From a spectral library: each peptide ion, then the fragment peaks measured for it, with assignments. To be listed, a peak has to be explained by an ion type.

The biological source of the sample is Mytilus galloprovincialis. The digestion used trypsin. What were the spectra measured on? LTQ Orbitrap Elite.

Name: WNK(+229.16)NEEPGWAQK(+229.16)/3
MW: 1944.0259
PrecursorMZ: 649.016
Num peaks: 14
159.092 711 immonium W
230.170 999 whole tag
376.276 337 y1
487.310 88 y2-NH3
504.335 312 y2
575.373 479 y3
630.390 65 a3
761.453 75 y4
772.427 124 b4
818.470 162 y5
901.472 203 b5
915.527 300 y6
1002.528 94 a6
1030.517 79 b6
Posterior probability: 0.99